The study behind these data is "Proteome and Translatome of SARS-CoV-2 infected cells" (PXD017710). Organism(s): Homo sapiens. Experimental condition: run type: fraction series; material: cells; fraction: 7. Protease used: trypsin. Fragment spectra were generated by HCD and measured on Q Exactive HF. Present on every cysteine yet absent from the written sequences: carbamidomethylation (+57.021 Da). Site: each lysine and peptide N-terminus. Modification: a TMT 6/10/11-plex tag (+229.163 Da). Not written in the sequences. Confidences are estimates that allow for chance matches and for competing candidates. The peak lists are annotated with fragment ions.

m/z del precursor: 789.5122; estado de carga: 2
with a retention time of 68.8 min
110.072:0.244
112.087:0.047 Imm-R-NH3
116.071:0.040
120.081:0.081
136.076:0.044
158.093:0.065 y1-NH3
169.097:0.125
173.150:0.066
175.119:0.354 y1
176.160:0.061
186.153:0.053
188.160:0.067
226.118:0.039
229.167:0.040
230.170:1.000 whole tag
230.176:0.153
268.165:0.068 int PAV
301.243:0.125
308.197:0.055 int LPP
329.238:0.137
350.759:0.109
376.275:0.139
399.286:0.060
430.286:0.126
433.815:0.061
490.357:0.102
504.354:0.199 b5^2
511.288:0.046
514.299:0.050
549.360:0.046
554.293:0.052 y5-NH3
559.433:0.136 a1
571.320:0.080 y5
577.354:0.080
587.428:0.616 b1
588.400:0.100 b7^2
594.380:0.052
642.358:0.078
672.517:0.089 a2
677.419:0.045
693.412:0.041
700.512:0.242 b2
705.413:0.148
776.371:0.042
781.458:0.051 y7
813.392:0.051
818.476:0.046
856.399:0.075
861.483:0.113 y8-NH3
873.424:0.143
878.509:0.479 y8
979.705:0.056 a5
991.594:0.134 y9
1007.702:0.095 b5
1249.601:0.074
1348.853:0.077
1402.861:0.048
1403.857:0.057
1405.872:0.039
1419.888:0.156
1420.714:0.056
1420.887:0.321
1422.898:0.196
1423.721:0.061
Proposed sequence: KLPPLPAVER [0.99]
Mass error: +1.8 ppm
Cleavages seen: 6 of 9
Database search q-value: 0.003
Source protein: Double-stranded RNA-binding protein Staufen homolog 1 (STAU1, O95793)
Order not fixed by the main ion series: P4-L5, P6-A7, V8-E9
Probably co-isolated: VTFQPPSSIGCR [z=2] - b2 430.286, b3 577.354, b4 705.413, y7 776.371, y8 873.424, y11 1249.601